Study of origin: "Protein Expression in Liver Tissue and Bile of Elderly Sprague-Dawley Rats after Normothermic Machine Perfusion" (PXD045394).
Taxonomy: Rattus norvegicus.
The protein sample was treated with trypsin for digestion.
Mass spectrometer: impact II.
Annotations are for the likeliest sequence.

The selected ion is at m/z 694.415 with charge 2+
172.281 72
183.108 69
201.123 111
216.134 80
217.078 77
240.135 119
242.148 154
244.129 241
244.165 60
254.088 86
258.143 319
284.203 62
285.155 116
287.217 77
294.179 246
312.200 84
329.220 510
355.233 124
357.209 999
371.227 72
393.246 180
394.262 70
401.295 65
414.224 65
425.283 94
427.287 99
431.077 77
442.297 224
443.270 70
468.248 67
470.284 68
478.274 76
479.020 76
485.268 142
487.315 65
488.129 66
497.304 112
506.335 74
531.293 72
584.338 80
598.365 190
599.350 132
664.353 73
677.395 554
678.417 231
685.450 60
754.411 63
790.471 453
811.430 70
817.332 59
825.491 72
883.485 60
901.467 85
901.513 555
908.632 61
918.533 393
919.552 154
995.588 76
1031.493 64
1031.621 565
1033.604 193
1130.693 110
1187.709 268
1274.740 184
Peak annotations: [(357.209, "b4"), (1031.621, "y9"), (901.513, "y8-17"), (677.395, "y6"), (790.471, "y7"), (918.533, "y8"), (258.143, "b3"), (1187.709, "y11"), (294.179, "y2"), (244.129, "internal SGV"), (598.365, "b6"), (1274.740, "y12"), (393.246, "y3"), (242.148, "internal LQ"), (355.233, "internal LQL"), (240.135, "b3-18"), (285.155, "internal LGN"), (201.123, "b2"), (1130.693, "y10"), (995.588, "b10"), (506.335, "y4")]
Possible identities:
- ISGVLQLGNIVFK (prob. 0.99)
Calculated mass: 1386.8235 Da; Matched intensity: 59%; Bonds covered: 10 of 12; Protein match: Myosin-9 (Myh9, Q62812); Location: 343-355; Species: Rattus norvegicus; Precursor neutral mass: 1386.815 Da; Termini: one end was not made by the enzyme; Order not fixed by the main ion series: G8-N9, F12-K13